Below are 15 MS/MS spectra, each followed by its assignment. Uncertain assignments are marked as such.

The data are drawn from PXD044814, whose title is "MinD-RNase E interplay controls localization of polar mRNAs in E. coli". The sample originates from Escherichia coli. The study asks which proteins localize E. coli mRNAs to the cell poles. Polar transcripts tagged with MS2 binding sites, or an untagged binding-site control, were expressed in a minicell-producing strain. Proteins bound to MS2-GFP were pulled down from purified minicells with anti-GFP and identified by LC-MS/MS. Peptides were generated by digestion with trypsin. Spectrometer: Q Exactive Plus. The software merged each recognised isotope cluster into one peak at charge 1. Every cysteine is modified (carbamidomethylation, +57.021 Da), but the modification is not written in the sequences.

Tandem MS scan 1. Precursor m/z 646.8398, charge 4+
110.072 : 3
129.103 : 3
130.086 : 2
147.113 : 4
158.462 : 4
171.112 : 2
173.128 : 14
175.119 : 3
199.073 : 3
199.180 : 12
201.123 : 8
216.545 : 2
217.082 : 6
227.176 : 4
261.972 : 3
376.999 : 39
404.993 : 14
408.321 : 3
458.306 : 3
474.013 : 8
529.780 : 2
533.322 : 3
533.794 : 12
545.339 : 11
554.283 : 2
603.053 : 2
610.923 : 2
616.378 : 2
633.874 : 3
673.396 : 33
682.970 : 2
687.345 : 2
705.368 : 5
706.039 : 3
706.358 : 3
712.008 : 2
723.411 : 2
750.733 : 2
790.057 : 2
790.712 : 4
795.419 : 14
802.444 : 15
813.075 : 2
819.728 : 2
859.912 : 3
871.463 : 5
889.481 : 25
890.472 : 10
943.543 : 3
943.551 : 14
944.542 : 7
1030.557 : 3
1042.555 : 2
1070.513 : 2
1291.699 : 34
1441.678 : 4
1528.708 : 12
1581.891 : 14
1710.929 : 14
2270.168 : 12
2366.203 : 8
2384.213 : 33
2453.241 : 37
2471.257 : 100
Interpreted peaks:
2471.257 → y23
2453.241 → y23-H2O
2384.213 → y22
173.128 → a2
795.419 → y22 3+
2270.168 → y21
2366.203 → y22-H2O
201.123 → b2
147.113 → y1
943.543 → y9
533.322 → y5
110.072 → imm(H)
129.103 → y1-H2O
130.086 → y1-NH3
1042.555 → y19 2+
Proposed peptide: ISNGEGVERVFQTHSPVVDSISVK
Reliability: high, 90%
Modified residues: none; Bond coverage: 7 of 23

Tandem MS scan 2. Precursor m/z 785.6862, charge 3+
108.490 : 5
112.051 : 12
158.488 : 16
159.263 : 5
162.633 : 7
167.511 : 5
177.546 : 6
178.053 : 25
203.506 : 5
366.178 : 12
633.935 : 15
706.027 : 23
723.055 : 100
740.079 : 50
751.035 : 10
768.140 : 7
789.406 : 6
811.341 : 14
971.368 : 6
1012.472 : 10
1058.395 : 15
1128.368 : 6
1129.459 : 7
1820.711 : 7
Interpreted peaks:
1058.395 → y9
811.341 → y7
366.178 → b3
1012.472 → b8
1129.459 → y10
971.368 → y8
Proposed peptide: DIHPKYEEITASCSCGNVM(ox)K
Reliability: high, 90%
Modified residues: oxidation on M19; Bond coverage: 6 of 19

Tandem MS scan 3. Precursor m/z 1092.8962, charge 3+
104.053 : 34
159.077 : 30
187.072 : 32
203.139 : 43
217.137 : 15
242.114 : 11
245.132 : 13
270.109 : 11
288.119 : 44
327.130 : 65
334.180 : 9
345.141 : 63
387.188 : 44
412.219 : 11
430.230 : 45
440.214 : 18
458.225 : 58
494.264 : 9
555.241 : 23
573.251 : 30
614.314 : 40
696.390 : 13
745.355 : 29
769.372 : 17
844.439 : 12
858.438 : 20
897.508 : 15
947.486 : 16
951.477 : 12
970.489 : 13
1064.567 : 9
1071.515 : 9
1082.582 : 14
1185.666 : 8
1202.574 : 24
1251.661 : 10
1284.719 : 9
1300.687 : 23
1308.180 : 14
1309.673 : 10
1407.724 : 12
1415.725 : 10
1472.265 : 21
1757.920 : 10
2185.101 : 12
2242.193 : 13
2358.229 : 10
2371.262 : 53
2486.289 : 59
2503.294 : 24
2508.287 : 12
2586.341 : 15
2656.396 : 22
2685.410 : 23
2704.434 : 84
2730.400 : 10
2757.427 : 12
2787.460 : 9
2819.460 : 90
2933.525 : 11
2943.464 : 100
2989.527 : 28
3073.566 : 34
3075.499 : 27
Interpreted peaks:
2819.460 → y26
2704.434 → y25
327.130 → b4-H2O
345.141 → b4
458.225 → b5
430.230 → a5
387.188 → int. TGID
288.119 → b3
203.139 → y2
104.053 → imm(M)
3073.566 → y29-NH3
187.072 → b2
573.251 → b6
159.077 → a2
2685.410 → b26
555.241 → b6-H2O
1300.687 → b13
1472.265 → b28 2+
858.438 → y16-H2O 2+
440.214 → b5-H2O
769.372 → b8
947.486 → y8
2586.341 → b25
217.137 → int. ML-CO
1082.582 → b11
245.132 → int. ML
951.477 → b10-H2O
1407.724 → b27 2+
2508.287 → y23
270.109 → b3-H2O
334.180 → y3
1064.567 → b11-H2O
Proposed peptide: DATGIDPVSLIAFDKVVMTADAVKQVEEMLA
Reliability: very high, 99%
Modified residues: none; Bond coverage: 14 of 30

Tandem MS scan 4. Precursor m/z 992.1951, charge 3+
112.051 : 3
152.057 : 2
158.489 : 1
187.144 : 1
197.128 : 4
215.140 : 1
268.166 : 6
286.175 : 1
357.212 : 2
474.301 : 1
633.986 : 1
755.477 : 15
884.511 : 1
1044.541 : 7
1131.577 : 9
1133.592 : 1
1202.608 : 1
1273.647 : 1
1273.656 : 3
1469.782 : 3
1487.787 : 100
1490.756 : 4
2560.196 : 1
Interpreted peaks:
1487.787 → b14
1469.782 → b14-H2O
Proposed peptide: LGNMNVFMAILGIILFSGFLAAYFSHK
Reliability: low, 60%

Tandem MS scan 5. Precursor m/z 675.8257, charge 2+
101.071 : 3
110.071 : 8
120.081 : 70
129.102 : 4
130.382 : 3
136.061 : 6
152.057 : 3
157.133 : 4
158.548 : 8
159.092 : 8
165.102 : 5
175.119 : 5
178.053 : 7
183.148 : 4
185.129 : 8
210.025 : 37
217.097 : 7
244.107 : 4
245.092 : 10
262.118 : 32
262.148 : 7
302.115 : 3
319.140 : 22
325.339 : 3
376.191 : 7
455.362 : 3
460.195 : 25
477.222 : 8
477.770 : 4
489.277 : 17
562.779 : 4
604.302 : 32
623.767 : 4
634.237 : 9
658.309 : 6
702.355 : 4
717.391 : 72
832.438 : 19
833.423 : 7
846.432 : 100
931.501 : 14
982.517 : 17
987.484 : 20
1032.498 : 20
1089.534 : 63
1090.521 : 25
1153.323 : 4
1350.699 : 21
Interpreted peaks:
846.432 → y7
717.391 → y6
120.081 → imm(F)
1089.534 → y9
262.118 → b2
604.302 → y5
319.140 → b3
1032.498 → y8
489.277 → y4
245.092 → b2-NH3
159.092 → imm(W)
376.191 → y3
262.148 → y2
175.119 → y1
244.107 → b2-H2O
302.115 → b3-NH3
Proposed peptide: FNGWELDINSR
Reliability: very high, 99%
Modified residues: none; Bond coverage: 9 of 10

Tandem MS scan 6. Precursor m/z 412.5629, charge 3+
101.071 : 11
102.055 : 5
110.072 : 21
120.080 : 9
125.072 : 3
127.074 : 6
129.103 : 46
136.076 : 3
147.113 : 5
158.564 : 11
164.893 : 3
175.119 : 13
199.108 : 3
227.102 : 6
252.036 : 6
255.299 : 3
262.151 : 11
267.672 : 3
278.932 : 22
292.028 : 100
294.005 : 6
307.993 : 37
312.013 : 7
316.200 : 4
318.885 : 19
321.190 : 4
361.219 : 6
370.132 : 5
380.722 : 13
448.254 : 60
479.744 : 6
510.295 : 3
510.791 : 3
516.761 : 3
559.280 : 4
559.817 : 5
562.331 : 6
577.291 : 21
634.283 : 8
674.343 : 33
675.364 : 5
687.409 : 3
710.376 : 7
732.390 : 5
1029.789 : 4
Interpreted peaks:
448.254 → y4
674.343 → y6
577.291 → y5
175.119 → y1
262.151 → y2
120.080 → imm(F)
562.331 → b5
361.219 → y3
102.055 → imm(E)
321.190 → b6-H2O 2+
559.280 → y5-H2O
Proposed peptide: GKKFTPESVSR
Reliability: very high, 99%
Modified residues: none; Bond coverage: 6 of 10

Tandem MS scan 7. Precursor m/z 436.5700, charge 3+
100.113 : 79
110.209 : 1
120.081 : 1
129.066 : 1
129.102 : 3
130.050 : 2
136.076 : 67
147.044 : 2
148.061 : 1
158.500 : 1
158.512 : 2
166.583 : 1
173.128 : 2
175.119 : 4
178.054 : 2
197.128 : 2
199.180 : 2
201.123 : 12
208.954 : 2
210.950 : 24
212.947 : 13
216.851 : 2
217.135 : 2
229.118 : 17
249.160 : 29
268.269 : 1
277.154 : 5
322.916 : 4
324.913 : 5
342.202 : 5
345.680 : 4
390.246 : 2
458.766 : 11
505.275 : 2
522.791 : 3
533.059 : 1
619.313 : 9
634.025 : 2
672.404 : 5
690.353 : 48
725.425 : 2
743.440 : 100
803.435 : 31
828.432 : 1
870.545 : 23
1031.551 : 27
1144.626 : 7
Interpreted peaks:
136.076 → imm(Y)
690.353 → y6
803.435 → b7
249.160 → a2
1031.551 → y9
229.118 → int. LD
201.123 → int. LD-CO
458.766 → y8 2+
619.313 → y5
1144.626 → y10
277.154 → b2
342.202 → int. LDL
345.680 → y6 2+
175.119 → y1
505.275 → b4
390.246 → y3
Proposed peptide: YLDLIANDKSR
Reliability: very high, 99%
Modified residues: none; Bond coverage: 9 of 10

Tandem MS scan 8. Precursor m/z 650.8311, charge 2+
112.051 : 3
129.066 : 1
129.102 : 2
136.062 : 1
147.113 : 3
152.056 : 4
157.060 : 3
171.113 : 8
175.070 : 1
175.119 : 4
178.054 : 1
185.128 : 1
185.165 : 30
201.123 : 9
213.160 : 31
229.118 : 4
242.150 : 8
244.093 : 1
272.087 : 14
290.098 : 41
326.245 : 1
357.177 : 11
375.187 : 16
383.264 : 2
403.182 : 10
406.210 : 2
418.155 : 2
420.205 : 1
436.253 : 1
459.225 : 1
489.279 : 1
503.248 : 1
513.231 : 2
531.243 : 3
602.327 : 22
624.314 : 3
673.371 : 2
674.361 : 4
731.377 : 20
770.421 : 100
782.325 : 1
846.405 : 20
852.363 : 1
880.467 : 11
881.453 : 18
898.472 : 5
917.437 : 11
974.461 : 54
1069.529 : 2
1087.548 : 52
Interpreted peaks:
770.421 → y8
290.098 → b3
602.327 → y6
881.453 → y9-NH3
375.187 → a4
272.087 → b3-H2O
357.177 → int. DIQ
403.182 → b4
201.123 → int. DI-CO
242.150 → int. IQ
171.113 → int. VA
898.472 → y9
229.118 → int. DI
531.243 → b5
157.060 → b2-H2O
147.113 → y1
673.371 → y7
406.210 → y4
129.102 → y1-H2O
513.231 → b5-H2O
436.253 → int. PAPVA
503.248 → a5
175.070 → b2
129.066 → int. AG
Proposed peptide: SSDIQPAPVAGMK
Reliability: very high, 99%
Modified residues: none; Bond coverage: 8 of 12

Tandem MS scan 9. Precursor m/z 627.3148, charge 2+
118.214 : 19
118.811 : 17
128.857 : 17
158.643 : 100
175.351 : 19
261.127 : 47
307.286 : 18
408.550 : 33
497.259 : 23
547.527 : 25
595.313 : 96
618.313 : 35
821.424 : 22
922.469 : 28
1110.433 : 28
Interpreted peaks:
595.313 → precursor-CH4SO 2+
261.127 → b2
618.313 → precursor-H2O 2+
922.469 → y9
497.259 → y10 2+
821.424 → y8
Proposed peptide: LM(ox)ATMKEASAGK
Reliability: high, 90%
Modified residues: oxidation on M2; Bond coverage: 3 of 11

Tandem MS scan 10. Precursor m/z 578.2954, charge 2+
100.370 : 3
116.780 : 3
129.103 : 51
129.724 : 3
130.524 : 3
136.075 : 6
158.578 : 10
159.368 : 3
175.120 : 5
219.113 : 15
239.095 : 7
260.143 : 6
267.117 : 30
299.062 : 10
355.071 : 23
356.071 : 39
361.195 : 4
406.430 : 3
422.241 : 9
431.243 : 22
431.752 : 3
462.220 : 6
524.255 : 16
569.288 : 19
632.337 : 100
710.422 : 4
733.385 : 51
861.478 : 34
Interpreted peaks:
632.337 → y6
733.385 → y7
861.478 → y8
267.117 → a2
431.243 → y8 2+
569.288 → precursor-H2O 2+
524.255 → b4
422.241 → y8-H2O 2+
136.075 → imm(Y)
260.143 → int. MK
175.120 → y1
Proposed peptide: YMKTPTSATR
Reliability: high, 90%
Modified residues: none; Bond coverage: 4 of 9

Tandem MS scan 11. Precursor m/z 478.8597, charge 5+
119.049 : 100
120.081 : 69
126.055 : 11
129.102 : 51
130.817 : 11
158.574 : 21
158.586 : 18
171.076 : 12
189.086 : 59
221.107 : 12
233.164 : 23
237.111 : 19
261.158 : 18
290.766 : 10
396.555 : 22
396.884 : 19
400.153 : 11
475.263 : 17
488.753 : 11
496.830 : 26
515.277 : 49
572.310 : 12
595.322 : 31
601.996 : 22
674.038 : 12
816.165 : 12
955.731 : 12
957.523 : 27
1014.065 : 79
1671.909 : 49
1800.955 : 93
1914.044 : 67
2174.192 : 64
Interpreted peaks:
1800.955 → y15
1014.065 → y17 2+
120.081 → imm(F)
1914.044 → y16
2174.192 → y18
189.086 → a2
515.277 → y13 3+
1671.909 → y14
957.523 → y16 2+
233.164 → int. FL-CO
396.555 → y9 3+
261.158 → int. FL
572.310 → b5-H2O
Proposed peptide: SEFLIEKGAIDMIVRRPEMR
Reliability: high, 90%
Modified residues: none; Bond coverage: 7 of 19

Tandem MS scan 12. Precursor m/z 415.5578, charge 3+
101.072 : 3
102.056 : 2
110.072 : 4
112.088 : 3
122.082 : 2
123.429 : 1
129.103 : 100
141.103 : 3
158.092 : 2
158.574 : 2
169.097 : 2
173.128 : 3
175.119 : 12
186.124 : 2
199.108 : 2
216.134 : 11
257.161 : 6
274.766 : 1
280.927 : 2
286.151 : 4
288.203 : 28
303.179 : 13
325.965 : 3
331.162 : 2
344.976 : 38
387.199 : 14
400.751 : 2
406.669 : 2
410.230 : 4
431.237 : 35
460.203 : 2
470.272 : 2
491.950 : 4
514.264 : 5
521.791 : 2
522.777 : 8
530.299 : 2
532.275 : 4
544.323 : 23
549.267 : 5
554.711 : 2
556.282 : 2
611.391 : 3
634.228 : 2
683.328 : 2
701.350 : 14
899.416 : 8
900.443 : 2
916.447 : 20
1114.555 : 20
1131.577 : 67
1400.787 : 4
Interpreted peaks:
1131.577 → y9
431.237 → y3
544.323 → y4
916.447 → y7
1114.555 → y9-NH3
701.350 → b6
303.179 → y2
175.119 → y1
216.134 → int. SK
899.416 → y7-NH3
522.777 → y8 2+
514.264 → y8-NH3 2+
286.151 → y2-NH3
101.072 → imm(Q)
112.088 → imm(R-NH3)
173.128 → a2
102.056 → imm(E)
158.092 → y1-NH3
331.162 → int. SKD
460.203 → int. SKDE
Proposed peptide: LSKDEQLQQR
Reliability: very high, 99%
Modified residues: none; Bond coverage: 7 of 9

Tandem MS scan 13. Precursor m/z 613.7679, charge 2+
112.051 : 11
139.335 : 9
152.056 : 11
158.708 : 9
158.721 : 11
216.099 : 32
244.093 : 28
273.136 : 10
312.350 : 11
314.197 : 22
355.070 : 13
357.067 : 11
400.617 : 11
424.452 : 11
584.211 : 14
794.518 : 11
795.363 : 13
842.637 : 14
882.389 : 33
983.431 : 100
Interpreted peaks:
983.431 → y8
882.389 → y7
216.099 → a2
244.093 → b2
795.363 → y6
Proposed peptide: NETSNYEVDR
Reliability: high, 90%
Modified residues: none; Bond coverage: 3 of 9

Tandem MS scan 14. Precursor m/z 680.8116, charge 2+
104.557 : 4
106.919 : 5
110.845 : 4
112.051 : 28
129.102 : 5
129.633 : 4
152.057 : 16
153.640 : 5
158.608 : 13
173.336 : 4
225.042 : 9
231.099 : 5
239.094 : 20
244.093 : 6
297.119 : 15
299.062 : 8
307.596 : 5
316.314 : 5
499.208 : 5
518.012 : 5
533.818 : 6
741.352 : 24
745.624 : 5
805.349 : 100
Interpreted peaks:
805.349 → y7
741.352 → y7-CH4SO
297.119 → b3-H2O
244.093 → b2
Proposed peptide: ENAAGIPM(ox)DAAER
Reliability: low, 60%

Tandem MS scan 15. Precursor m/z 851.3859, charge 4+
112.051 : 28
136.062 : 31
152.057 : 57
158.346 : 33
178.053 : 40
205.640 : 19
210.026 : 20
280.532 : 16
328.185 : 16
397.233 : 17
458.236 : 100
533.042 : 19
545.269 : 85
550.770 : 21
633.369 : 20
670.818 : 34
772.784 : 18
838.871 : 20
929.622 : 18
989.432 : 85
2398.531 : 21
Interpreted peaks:
458.236 → y4
545.269 → y5
989.432 → y9
670.818 → b10 2+
Proposed peptide: YNRKWDMQFAPSICQQCSIGCNISPGER
Reliability: low, 60%